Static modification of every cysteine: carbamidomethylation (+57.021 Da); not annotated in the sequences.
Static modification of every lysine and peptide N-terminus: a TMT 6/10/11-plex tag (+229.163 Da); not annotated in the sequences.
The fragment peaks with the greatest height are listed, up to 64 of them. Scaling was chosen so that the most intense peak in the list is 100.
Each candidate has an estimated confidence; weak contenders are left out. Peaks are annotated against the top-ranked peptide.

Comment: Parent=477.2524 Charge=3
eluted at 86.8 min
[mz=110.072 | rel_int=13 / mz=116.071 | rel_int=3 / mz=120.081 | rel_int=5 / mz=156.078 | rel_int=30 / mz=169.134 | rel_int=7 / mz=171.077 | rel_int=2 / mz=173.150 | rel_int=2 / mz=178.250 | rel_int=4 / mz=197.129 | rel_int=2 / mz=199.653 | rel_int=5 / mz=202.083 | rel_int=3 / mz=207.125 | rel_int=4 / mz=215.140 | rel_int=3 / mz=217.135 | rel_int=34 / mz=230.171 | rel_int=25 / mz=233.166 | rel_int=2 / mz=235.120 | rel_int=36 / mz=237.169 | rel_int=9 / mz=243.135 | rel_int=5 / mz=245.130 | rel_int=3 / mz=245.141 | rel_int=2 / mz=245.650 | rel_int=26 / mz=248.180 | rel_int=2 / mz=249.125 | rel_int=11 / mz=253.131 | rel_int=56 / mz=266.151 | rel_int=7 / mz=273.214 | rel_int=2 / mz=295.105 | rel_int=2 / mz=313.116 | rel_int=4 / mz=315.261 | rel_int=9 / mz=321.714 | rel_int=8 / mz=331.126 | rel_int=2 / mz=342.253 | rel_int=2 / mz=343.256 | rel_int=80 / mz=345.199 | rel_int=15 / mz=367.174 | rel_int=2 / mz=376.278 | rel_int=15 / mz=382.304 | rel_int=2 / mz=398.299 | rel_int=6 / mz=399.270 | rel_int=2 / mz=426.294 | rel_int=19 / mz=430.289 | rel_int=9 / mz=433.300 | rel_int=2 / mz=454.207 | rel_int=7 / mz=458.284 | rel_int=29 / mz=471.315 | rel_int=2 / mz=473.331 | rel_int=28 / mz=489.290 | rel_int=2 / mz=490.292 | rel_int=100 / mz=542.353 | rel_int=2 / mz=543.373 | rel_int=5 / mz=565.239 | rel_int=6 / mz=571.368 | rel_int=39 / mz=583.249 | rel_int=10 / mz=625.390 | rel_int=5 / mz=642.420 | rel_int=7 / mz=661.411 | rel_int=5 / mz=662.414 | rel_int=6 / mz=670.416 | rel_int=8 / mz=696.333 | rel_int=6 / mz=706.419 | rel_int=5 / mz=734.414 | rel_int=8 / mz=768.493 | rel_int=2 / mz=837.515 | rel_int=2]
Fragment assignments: 110.072 [Imm-H], 120.081 [Imm-F], 156.078 [y1], 202.083 [internal SN], 215.140 [internal IE-CO], 217.135 [internal PF-CO], 230.171 [whole tag], 235.120 [y2-H2O], 243.135 [internal IE], 245.130 [internal PF], 253.131 [y2], 313.116 [internal ESN-H2O], 315.261 [a1], 331.126 [internal ESN], 343.256 [b1], 367.174 [y3], 426.294 [b2-CH4SO], 454.207 [y4], 490.292 [b2], 565.239 [y5-H2O], 583.249 [y5], 670.416 [b4-CH4SO], 696.333 [y6], 706.419 [a4], 734.414 [b4]
Interpretation: LM[Oxidation]PFIESNPH
ID confidence: 0.99
Formula: C62[13C]4H101N14[15N]O18S | Theoretical neutral mass: 1428.7274 Da | Matched intensity: 62% | Protein: Electron-transferring-flavoprotein dehydrogenase (Dhaf_2774, B8FX79) | Protein's organism: Desulfitobacterium hafniense | Termini: one end was not made by the enzyme

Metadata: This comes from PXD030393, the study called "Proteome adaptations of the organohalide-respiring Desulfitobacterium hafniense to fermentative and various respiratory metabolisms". Organism(s): Desulfitobacterium hafniense DCB-2. Sample conditions: strain: DCB-2; material: cells; extract: OFF-Gel peptide fraction; fraction: 05. The proteins underwent trypsin digestion. Which instrument and fragmentation? Orbitrap Fusion Lumos and HCD.